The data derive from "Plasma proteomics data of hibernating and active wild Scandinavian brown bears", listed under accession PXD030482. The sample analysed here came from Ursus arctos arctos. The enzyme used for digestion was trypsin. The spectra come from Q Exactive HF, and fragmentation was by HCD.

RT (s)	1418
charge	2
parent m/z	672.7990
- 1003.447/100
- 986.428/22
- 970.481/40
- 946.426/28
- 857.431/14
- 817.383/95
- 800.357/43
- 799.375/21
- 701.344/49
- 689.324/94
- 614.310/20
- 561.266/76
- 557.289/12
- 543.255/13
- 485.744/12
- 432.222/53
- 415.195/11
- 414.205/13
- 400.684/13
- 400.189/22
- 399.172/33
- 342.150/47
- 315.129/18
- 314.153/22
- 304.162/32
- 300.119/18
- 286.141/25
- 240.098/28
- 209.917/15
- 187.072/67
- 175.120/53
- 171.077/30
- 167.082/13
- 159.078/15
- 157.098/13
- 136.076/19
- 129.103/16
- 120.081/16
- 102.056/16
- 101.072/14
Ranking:
- (pyro)-QMVGEQQEQER [99%]
Modified residues: cyclisation to pyroglutamate on the N-terminus
Mass error: +4.4 ppm
Cleavages seen: 8 of 10
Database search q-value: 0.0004
Stretches of unproven order: Q1-V3
What each peak is:
101.072 immonium Q
102.056 immonium E
129.103 int. VG-CO
157.098 int. VG
159.078 int. GE-CO
175.120 y1
187.072 int. GE
286.141 int. VGE
304.162 y2
314.153 a3
315.129 int. GEQ
342.150 b3
399.172 b4
400.189 y6-H2O^2
400.684 y6-NH3^2
415.195 y3-NH3
432.222 y3
543.255 y4-H2O
561.266 y4
689.324 y5
799.375 y6-H2O
800.357 y6-NH3
817.383 y6
946.426 y7
986.428 y8-NH3
1003.447 y8